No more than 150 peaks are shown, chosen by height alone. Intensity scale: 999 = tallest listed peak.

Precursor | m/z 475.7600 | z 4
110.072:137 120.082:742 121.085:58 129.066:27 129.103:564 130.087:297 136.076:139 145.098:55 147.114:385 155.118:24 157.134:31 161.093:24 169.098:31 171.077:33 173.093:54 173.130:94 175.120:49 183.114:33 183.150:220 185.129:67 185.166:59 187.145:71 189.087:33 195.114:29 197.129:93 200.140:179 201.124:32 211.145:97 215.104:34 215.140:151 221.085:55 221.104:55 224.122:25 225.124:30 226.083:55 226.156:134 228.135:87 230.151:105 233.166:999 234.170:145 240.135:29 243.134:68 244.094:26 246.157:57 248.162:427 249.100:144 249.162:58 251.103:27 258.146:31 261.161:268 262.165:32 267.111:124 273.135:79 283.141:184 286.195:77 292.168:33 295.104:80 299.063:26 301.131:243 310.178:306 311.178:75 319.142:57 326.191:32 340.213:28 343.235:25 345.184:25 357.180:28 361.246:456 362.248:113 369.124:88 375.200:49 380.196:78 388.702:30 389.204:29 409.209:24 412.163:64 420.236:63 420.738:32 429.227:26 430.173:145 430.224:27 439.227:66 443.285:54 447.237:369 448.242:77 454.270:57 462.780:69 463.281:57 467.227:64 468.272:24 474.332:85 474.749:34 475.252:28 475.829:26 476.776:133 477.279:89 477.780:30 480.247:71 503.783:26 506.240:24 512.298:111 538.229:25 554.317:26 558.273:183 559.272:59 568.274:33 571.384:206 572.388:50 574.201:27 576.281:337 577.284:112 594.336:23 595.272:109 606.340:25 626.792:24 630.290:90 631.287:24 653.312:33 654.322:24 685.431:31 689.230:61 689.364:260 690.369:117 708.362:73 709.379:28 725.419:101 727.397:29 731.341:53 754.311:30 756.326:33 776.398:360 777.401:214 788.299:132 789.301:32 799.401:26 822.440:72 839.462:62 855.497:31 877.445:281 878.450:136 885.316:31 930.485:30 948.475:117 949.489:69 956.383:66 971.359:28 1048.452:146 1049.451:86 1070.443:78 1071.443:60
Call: PKKELENLATSLEHYK
Posterior probability: 0.99
Modifications: none
Elemental formula: C85H138N22O27
Theoretical neutral mass: 1899.0102 Da
Precursor error: +0.4 ppm
Explained intensity: 39%
Bonds covered: 12 of 15
Source protein: KIF-binding protein (KIFBP, Q96EK5)
Location: 562-577
Neutral mass: 1899.011 Da
Residues the ladder does not order: P1-K2, K3-E4, L5-E6
Matched peaks:
y1+ 147.11
y2+ 310.18
y3+ 447.24
y3++ 224.12
y4+ 576.28
y5+ 689.36
y5++ 345.18
y6+ 776.40
y6++ 388.70
y7+ 877.45
y7++ 439.23
y8+ 948.48
y12++ 709.38
b2+ 226.16
b6+ 725.42
b7+ 839.46
b7++ 420.24
b9++ 512.30
b11++ 606.34
b13++ 727.40
y1-H2O+ 129.10
y1-NH3+ 130.09
y2-H2O+ 292.17
y3-H2O+ 429.23
y4-H2O+ 558.27
y7-H2O++ 430.22
b7-NH3+ 822.44
b9-NH3++ 503.78
int. LEN 357.18
int. LEH 380.20
int. EHY-H2O 412.16
int. EHY 430.17
int. SLEH 467.23
immonium H 110.07
immonium Y 136.08
y2+ isotope 311.18
y6++ isotope 389.20
b7++ isotope 420.74
y3+ isotope 448.24
y4-H2O+ isotope 559.27
y4+ isotope 577.28
y5+ isotope 690.37
y6+ isotope 777.40
y7+ isotope 878.45

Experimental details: Species: Homo sapiens. The peptide ions were fragmented by HCD.